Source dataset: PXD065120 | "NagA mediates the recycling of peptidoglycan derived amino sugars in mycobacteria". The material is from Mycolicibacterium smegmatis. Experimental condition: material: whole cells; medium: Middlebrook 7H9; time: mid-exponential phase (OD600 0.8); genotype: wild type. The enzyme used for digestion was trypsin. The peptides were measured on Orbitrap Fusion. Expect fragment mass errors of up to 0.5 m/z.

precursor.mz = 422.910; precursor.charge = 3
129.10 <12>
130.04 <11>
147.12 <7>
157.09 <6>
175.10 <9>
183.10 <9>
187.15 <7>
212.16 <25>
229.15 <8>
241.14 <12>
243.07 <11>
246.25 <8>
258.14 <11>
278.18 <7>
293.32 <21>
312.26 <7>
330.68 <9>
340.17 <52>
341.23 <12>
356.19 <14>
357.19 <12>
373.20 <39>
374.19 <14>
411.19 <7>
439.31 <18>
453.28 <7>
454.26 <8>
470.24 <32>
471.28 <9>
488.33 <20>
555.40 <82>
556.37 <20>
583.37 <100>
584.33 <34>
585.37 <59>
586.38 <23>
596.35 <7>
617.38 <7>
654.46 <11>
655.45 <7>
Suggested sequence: TRDPLVPNQVK (99%)
Theoretical neutral mass: 1265.7092 Da | Matched intensity: 49% | Bond coverage: 7 of 10 | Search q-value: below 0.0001 | Protein's organism: Mycolicibacterium smegmatis | Precursor neutral mass: 1265.708 Da | Residues whose order the peaks leave open: T1-R2, L5-V6, N8-Q9
Peak labels:
583.37: b5 or y10++
585.37: y5
373.20: b3
470.24: b4
586.38: y5 isotope
293.32: y5++
488.33: y4
356.19: b3-NH3 or y3-H2O
241.14: b2-NH3
129.10: y1-H2O
258.14: b2
246.25: y2
229.15: y2-NH3
187.15: b3++
147.12: y1
453.28: b4-NH3